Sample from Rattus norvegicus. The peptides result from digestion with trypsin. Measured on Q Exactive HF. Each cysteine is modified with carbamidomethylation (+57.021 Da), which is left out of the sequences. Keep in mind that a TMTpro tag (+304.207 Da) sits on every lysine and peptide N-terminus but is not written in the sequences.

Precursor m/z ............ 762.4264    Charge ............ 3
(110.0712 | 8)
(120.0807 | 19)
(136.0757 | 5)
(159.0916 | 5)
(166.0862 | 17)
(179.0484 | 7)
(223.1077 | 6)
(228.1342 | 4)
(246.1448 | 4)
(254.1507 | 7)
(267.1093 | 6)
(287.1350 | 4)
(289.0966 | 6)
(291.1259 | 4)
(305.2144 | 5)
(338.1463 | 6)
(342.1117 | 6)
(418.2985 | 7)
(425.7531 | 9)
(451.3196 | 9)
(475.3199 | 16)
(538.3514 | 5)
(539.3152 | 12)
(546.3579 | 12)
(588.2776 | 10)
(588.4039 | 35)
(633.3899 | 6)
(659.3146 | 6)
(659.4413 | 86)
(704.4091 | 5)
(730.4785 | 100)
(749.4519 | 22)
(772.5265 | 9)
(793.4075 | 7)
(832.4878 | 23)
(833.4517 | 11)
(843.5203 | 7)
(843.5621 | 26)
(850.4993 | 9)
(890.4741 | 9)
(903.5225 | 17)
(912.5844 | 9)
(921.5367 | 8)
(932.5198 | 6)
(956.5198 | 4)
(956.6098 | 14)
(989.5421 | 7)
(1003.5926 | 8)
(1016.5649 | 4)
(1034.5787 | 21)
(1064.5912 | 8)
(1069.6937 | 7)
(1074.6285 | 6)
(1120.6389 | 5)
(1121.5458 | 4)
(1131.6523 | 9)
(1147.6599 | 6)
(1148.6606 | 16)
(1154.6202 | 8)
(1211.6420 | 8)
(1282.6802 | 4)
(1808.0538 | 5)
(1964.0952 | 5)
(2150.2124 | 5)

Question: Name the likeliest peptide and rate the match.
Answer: GLIAAICAGPTALLAHEVGF
Est. probability: 98%

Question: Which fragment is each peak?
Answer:
730.4785: b5
659.4413: b4
588.4039: b3
843.5621: b6
120.0807: Imm-F
166.0862: y1
475.3199: b2
588.2776: y5
1131.6523: b9
1154.6202: y11
1003.5926: b7
1211.6420: y12
110.0712: Imm-H
267.1093: internal-HE
1074.6285: b8
289.0966: internal-CAG
338.1463: internal-AHE
659.3146: y6
223.1077: y2
305.2144: whole tag
1964.0952: b17
1282.6802: y13
956.5198: y9

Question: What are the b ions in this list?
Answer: b2, b3, b4, b5, b6, b7, b8, b9 and b17.

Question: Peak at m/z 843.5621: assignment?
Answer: m/z 843.5621 is labelled b6, which refers to the first 6 residues (GLIAAI), charge 1+.